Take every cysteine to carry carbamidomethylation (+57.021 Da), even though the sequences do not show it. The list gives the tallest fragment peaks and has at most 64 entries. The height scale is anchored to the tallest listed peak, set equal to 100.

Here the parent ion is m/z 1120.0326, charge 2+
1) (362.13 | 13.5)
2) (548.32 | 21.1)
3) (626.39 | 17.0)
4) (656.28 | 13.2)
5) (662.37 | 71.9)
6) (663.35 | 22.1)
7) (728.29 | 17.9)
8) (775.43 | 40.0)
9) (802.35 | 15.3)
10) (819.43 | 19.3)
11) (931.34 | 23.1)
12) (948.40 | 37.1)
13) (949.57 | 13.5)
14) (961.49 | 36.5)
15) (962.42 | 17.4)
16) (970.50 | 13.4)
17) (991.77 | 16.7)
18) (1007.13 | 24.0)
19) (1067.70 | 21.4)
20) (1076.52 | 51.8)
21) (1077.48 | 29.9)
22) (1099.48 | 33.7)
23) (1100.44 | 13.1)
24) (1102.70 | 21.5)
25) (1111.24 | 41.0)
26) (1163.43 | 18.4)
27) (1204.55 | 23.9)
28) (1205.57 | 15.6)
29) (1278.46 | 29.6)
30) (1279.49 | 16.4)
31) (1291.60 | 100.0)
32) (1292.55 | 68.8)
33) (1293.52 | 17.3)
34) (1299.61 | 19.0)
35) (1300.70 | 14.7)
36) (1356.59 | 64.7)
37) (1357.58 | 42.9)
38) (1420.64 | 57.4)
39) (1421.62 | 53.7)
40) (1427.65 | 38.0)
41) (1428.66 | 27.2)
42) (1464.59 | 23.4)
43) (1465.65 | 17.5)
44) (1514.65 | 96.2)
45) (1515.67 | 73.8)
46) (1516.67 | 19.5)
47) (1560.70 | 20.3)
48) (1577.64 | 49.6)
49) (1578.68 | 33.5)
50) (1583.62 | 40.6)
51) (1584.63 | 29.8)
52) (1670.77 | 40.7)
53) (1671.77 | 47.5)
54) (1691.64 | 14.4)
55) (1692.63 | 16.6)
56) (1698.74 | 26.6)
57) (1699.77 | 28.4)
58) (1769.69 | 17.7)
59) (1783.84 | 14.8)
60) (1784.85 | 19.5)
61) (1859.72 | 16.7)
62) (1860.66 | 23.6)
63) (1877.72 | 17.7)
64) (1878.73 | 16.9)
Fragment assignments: y3 at 362.13 | y5 at 548.32 | y6 at 662.37 | y7 at 775.43 | y8 at 961.49 | y9 at 1076.52 | y10 at 1204.55 | y11 at 1291.60 | y12 at 1420.64 | y13 at 1583.62 | y14 at 1698.74 | y15 at 1769.69 | y17 2+ at 1007.13 | b6 at 656.28 | b7 at 819.43 | b8 at 948.40 | b10 at 1163.43 | b11 at 1278.46 | b12 at 1464.59 | b13 at 1577.64 | b14 at 1691.64 | b16 at 1877.72 | b7-NH3 at 802.35 | b8-NH3 at 931.34 | b13-NH3 at 1560.70 | precursor-H2O 2+ at 1111.24 | y6 13C at 663.35 | b8 13C at 949.57 | y8 13C at 962.42 | y9 13C at 1077.48 | y10 13C at 1205.57 | b11 13C at 1279.49 | y11 13C at 1292.55 | y12 13C at 1421.62 | b12 13C at 1465.65 | b13 13C at 1578.68 | y13 13C at 1584.63 | b14 13C at 1692.63 | y14 13C at 1699.77 | b16 13C at 1878.73
Putative peptide: LLNEADYESQDWINSVQSK 0.99
PTMs: none
Molecular formula: C97H147N25O36
Share of listed intensity explained: 63%
Backbone bonds with an ion: 13 of 18
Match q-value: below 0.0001
Taxon: Eubacterium limosum
Precursor neutral mass: 2238.051 Da

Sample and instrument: The sample is from Eubacterium limosum. Recorded for this sample: strain: ATCC 8486; genome: CP019962.1; material: cells; treatment: gamma-butyrobetaine as growth substrate; dose: 50 mM; medium: defined anaerobic low salt medium. Proteins were subjected to digestion with trypsin. Acquired on Orbitrap Fusion. The fragment scans are low resolution (about ±0.5 m/z).